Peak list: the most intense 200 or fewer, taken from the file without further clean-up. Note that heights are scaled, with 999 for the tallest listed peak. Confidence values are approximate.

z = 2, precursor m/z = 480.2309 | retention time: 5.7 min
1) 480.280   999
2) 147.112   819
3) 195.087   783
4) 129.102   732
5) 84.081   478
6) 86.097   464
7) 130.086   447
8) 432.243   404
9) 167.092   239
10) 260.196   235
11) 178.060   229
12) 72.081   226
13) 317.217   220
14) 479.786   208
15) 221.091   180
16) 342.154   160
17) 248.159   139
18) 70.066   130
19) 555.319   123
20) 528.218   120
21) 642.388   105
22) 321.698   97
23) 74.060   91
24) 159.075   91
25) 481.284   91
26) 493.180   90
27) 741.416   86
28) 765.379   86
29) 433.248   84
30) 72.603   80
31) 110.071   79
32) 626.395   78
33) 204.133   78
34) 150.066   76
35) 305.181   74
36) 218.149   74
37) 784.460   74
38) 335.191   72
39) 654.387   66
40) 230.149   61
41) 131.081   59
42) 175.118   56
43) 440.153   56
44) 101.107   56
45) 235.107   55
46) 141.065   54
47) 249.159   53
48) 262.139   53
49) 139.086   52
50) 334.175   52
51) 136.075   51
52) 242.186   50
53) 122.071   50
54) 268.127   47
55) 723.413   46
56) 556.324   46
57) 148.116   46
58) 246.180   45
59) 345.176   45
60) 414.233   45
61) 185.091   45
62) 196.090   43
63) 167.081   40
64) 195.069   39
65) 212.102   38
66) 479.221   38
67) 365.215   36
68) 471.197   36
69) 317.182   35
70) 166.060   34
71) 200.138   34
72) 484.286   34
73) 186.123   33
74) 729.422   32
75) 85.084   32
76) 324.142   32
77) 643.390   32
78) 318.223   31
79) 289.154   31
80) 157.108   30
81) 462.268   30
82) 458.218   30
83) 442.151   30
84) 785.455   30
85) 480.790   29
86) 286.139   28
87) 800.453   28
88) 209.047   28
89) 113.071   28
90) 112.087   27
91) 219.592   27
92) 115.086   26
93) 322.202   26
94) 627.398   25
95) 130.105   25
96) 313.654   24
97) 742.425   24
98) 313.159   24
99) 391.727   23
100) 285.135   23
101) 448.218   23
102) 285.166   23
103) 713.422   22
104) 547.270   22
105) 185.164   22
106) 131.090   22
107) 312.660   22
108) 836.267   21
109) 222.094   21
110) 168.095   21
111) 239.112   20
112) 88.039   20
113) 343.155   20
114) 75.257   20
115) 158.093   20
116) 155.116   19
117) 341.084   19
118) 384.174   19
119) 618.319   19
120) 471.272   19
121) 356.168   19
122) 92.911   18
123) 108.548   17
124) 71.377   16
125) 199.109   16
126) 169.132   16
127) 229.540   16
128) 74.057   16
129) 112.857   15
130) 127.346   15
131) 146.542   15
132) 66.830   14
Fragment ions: imm(P) (70.066); imm(T) (74.060); imm(K-NH3) (84.081); imm(K-NH3) 13C (85.084); imm(D) (88.039); imm(K) (101.107); imm(H) (110.071); y1-H2O (129.102); y1-NH3 (130.086); y1-H2O 13C (130.105); y1-NH3 13C (131.090); y1 (147.112); y1 13C (148.116); a2 (167.092); a2 13C (168.095); b2 (195.087); b2 13C (196.090); y2-H2O (230.149); y2 (248.159); int. PST-H2O (268.127); int. PST (286.139); y3-H2O (317.182); b3-H2O (324.142); y3 (335.191); b3 (342.154); b3 13C (343.155); int. HFA (356.168); y4-H2O (414.233); y4 (432.243); y4 13C (433.248); int. HFAD (471.197); b5 (528.218); y5 (547.270); y7 (765.379)
Proposed peptide: GHFADPSTK [99%]
Modifications: none; Elemental formula: C42H62N12O14; Monoisotopic mass: 958.4508 Da; Matched intensity: 46%; Source protein: Light-independent protochlorophyllide reductase subunit B-like C-terminal domain-containing protein (NITMOv2_0362, A0A0K2G763); Residues: 300-308; Observed mass: 958.447 Da; Order taken from the database: G1-H2

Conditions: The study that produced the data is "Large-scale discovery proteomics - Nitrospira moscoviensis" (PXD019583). The biological source of the sample is Nitrospira moscoviensis. Conditions of this sample: run type: fraction series; strain: M-1; genome: NZ_CP011801.1; material: cells; medium: NOB mineral salts medium with nitrite; setting: membrane bioreactor, steady state; extract: soluble protein fraction, high pH reversed-phase fractionated; fraction: high pH fraction 2. Enzyme: trypsin. MS/MS acquired on Q Exactive.